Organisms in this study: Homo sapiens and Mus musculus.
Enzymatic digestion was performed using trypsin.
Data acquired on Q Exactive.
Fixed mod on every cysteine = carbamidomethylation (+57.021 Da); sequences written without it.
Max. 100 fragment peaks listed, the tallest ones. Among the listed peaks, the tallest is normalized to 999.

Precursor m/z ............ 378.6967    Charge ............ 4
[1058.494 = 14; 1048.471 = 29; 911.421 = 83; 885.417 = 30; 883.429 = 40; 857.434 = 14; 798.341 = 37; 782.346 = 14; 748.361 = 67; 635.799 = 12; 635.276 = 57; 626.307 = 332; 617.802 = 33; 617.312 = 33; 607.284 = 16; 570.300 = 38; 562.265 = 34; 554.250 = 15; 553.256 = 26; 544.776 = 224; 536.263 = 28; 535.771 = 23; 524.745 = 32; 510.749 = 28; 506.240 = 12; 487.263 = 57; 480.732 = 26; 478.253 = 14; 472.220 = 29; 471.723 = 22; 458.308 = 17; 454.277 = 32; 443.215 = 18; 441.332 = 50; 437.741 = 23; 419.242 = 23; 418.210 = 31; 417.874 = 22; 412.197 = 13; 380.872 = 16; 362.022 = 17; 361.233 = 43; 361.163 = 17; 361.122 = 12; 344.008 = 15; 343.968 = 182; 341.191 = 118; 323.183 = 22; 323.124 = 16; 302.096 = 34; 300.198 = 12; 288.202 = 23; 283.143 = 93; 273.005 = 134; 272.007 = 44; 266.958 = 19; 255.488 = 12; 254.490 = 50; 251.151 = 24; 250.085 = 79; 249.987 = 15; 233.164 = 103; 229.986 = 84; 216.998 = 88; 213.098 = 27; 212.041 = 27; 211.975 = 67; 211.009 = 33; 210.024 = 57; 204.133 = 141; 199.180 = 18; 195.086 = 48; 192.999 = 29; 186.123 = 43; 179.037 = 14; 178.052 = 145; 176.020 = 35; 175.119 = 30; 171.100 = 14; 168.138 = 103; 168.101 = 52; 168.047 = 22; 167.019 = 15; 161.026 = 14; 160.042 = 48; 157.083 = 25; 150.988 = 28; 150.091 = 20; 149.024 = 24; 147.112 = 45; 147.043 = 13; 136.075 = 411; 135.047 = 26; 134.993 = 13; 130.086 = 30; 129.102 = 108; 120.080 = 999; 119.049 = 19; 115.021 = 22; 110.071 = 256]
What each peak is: 120.080: imm. F, 136.075: imm. Y, 626.307: y10^2, 110.071: imm. H, 544.776: y9^2, 204.133: y2, 341.191: y3, 129.102: y1-H2O, 233.164: a2, 487.263: y8^2, 195.086: internal HG, 147.112: y1, 186.123: y2-H2O, 454.277: y4, 418.210: y10^3 iso1, 130.086: y1-NH3, 536.263: y9-NH3^2, 251.151: internal LH, 535.771: y9-H2O^2, 417.874: y10^3, 323.183: y3-H2O, 171.100: y3^2, 478.253: y8-H2O^2, 1058.494: b8
Proposed peptide: IFYDRAEYLHGK (0.99)
Modified residues: none
Calculated mass: 1510.7569 Da
Mass error: +0.5 ppm
Matched intensity: 53%
Bonds covered: 7 of 11
Source protein: Helicase MOV-10 (MOV10, Q9HCE1)
Taxon: Homo sapiens
Stretches of unproven order: I1-F2, R5-Y8